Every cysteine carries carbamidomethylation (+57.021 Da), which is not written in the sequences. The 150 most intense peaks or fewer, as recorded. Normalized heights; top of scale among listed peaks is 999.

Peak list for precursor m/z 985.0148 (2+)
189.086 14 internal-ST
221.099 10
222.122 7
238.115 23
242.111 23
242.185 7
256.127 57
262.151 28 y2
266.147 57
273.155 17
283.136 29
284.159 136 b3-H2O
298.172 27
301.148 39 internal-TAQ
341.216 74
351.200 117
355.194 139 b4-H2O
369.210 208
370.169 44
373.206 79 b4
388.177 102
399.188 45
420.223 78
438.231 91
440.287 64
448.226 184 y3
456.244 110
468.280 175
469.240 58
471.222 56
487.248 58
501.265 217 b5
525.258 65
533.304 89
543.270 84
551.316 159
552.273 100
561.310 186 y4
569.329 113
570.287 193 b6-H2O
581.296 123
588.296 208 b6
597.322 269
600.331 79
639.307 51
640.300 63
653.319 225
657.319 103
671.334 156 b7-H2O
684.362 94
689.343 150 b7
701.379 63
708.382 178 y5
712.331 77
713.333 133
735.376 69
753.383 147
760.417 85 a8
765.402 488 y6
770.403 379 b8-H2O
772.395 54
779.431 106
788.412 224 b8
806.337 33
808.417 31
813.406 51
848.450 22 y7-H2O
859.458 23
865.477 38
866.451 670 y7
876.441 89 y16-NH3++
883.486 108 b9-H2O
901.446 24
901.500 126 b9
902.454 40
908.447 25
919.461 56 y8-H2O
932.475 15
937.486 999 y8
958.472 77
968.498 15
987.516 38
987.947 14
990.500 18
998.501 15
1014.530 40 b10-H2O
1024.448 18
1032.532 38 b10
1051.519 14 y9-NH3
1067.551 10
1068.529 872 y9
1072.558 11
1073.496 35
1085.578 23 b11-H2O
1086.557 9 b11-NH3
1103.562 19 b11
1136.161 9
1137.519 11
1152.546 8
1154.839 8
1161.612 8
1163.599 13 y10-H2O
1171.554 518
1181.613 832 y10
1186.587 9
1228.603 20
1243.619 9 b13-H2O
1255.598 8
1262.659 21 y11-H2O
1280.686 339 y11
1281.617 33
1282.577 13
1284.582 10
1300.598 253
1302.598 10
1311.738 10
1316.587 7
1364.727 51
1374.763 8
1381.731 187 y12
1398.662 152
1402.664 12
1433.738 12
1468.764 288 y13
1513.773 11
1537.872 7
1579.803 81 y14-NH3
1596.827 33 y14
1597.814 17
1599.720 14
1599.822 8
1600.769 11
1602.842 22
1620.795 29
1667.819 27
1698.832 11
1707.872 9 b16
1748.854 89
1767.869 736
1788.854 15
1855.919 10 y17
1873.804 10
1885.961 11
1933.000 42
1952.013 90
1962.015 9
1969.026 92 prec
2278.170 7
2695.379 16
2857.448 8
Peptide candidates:
* LSTAQSTVLMATGFIWSR (confidence 99%)
Mods: none
Formula: C88H141N23O26S
Precursor error: +0.6 ppm
Matched intensity: 55%
Bonds covered: 14 of 17
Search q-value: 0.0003

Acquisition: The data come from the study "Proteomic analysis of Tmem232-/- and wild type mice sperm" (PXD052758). Source species: Mus musculus. Proteins were cut into peptides with trypsin. The peptides were measured on timsTOF Pro. Fragments with a clear isotope pattern were recalculated as singly charged ions.